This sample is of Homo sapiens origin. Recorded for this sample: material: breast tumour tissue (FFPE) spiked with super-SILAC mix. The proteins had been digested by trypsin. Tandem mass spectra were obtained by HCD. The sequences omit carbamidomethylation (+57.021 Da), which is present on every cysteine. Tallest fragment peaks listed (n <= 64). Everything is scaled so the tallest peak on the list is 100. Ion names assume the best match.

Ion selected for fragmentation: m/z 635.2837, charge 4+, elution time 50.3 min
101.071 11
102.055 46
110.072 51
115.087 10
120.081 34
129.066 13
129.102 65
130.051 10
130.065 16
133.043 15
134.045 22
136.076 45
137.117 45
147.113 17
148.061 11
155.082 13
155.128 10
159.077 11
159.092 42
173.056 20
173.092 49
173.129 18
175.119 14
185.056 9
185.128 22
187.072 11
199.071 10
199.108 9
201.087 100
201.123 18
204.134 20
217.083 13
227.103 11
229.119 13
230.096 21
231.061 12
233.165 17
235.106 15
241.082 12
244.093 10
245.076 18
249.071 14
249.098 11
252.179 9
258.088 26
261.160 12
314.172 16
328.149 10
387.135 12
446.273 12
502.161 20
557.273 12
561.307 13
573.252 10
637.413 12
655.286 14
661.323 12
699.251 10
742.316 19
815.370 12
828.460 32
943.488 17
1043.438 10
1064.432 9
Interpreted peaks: Q immonium (101.071), E immonium (102.055), H immonium (110.072), y1-H2O (129.102), C(cam) immonium (133.043), y1 (147.113), a2 (173.092), b2 (201.087), y2 (204.134), b3 (314.172), internal-PCE (387.135), y4 (446.273), internal-PCED (502.161), y5 (561.307), y19³⁺ (742.316), y8 (828.460), y9 (943.488), y18²⁺ (1064.432)
Candidates:
* AEIPCEDEQEQEHN[+0.9840]GPLDNKGK (highly likely)
Modified residues: deamidation on N14; Formula: C103H160N30O43S; Calculated mass: 2537.0976 Da; Intensity explained: 42%; From protein: SRSF protein kinase 1 (SRPK1, Q96SB4); Location: 451-472; Precursor neutral mass: 2537.106 Da; Order not shown by the fragments: A1-E2, C5-H13, G15-L17, N19-K20